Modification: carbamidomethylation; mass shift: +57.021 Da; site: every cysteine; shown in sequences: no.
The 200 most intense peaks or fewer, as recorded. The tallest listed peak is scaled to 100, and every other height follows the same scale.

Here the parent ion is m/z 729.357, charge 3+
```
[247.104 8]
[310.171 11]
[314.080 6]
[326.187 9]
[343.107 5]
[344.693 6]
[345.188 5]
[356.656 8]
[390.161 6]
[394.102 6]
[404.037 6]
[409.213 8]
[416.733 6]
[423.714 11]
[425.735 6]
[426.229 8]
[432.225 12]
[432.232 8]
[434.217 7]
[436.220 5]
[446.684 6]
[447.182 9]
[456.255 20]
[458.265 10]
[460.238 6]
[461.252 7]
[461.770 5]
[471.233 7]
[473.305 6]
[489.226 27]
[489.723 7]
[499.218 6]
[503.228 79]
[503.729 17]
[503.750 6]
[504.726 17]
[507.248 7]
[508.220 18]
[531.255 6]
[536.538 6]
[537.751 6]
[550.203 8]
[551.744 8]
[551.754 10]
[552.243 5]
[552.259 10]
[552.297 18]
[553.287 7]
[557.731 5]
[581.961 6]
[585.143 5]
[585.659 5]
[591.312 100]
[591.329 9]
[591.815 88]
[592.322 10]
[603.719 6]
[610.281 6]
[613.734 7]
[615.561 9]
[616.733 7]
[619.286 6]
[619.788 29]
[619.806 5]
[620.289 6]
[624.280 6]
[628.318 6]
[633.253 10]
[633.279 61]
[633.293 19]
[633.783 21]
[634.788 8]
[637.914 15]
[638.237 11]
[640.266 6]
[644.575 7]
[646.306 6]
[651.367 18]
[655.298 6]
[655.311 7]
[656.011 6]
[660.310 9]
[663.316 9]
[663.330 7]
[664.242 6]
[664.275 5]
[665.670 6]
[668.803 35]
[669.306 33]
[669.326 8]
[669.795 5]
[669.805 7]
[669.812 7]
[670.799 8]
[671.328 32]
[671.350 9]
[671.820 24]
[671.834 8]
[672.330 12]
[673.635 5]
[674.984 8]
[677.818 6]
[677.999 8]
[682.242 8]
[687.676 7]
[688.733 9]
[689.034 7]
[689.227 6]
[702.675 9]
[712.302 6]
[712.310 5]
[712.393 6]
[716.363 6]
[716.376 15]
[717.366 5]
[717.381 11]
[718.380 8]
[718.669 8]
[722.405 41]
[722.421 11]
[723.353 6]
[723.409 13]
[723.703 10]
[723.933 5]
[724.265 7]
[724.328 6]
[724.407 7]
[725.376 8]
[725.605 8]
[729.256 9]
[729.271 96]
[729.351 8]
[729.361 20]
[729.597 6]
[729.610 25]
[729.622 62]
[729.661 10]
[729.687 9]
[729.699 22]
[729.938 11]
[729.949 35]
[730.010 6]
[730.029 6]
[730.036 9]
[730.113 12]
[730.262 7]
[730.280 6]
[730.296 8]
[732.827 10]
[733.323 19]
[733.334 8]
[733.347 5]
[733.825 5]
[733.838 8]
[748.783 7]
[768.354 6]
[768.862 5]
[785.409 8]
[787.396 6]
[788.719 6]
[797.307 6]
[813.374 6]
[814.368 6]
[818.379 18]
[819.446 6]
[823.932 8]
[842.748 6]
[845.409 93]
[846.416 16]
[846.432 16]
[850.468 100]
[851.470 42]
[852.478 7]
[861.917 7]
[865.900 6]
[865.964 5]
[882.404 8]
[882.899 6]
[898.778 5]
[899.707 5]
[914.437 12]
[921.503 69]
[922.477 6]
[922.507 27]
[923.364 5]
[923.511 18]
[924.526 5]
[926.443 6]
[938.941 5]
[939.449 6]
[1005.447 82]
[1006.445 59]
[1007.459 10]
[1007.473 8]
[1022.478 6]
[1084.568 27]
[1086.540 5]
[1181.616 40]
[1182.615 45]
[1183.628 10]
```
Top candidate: ADRIPYECPYAQAVEIYK
Estimated probability: 0.99
Other candidates: nothing close
Mods: only the fixed ones; Explained intensity: 52%; From protein: Tetratricopeptide repeat protein (NEF87_004034, A0ABY6HYW2); Location: 515-532; Protein's organism: Candidatus Lokiarchaeum; Observed mass: 2185.049 Da
Identified fragments:
- 310.171: y(2)
- 326.187: y(5)^2+
- 416.733: y(7)-18^2+
- 425.735: y(7)^2+
- 456.255: b(4)
- 461.252: y(8)^2+
- 503.228: b(8)^2+
- 503.729: b(8)^2+ M+1
- 531.255: internal-PYAQA
- 551.754: b(9)^2+
- 552.259: b(9)^2+ M+1
- 552.297: y(4)
- 591.312: y(10)^2+
- 591.815: y(10)^2+ M+1
- 592.322: y(10)^2+ M+2
- 624.280: b(10)-18^2+
- 633.279: b(10)^2+
- 633.783: b(10)^2+ M+1
- 651.367: y(5)
- 668.803: b(11)^2+
- 669.306: b(11)^2+ M+1
- 669.805: b(11)^2+ M+2
- 671.328: y(11)^2+
- 671.834: y(11)^2+ M+1
- 672.330: y(11)^2+ M+2
- 716.376: b(6)
- 717.381: b(6) M+1
- 718.380: b(6) M+2
- 722.405: y(6)
- 723.353: precursor-18^3+
- 723.409: y(6) M+1
- 724.328: b(12)-17^2+
- 729.351: precursor^3+
- 732.827: b(12)^2+
- 733.334: b(12)^2+ M+1
- 733.838: b(12)^2+ M+2
- 768.354: b(13)^2+
- 768.862: b(13)^2+ M+1
- 845.409: b(7)
- 846.416: b(7) M+1
- 850.468: y(7)
- 851.470: y(7) M+1
- 852.478: y(7) M+2
- 865.900: y(14)^2+
- 882.404: b(15)^2+
- 882.899: b(15)^2+ M+1
- 921.503: y(8)
- 922.507: y(8) M+1
- 923.511: y(8) M+2
- 938.941: b(16)^2+
- 939.449: b(16)^2+ M+1
- 1005.447: b(8)
- 1006.445: b(8) M+1
- 1084.568: y(9)
- 1181.616: y(10)
- 1182.615: y(10) M+1
- 1183.628: y(10) M+2

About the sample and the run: Derived from Candidatus Lokiarchaeum ossiferum. Sample details: material: formaldehyde-crosslinked cell lysate; treatment: anti-Lokiactin antibody pull-down; extract: immunoprecipitation, on-bead digest. Protease for the digest: trypsin. Mass spectrometer used: timsTOF HT.